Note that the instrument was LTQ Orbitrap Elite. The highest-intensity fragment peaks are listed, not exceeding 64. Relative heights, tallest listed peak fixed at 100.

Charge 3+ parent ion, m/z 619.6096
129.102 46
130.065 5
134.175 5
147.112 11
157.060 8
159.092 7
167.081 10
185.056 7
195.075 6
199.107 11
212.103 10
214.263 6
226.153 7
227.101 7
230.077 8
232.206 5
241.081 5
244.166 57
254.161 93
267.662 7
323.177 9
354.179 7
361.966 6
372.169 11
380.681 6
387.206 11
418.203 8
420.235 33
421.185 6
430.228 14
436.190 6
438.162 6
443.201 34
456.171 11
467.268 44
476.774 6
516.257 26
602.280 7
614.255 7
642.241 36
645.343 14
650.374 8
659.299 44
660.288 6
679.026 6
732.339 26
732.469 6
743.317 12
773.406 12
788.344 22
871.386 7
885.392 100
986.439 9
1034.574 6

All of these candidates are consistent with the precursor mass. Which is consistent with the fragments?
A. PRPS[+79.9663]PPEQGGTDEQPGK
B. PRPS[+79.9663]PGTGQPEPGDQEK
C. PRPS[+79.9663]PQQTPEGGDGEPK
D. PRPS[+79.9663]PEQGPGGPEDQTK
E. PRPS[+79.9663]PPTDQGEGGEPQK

C

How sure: very strong, 99%
Labelled peaks:
y1-H2O	129.102
y1	147.112
internal TP	199.107
y2-H2O	226.153
internal PE	227.101
internal GGD	230.077
y2	244.166
b2	254.161
b6-H3PO4^2	323.177
internal PQQ	354.179
b6^2	372.169
b7-H3PO4^2	387.206
b4-H3PO4	420.235
y4	430.228
b7^2	436.190
y9^2	443.201
internal PEGGD	456.171
y6	602.280
b6-H3PO4	645.343
y7	659.299
b6	743.317
b7-H3PO4	773.406
y8	788.344
b7	871.386
y9	885.392
y10	986.439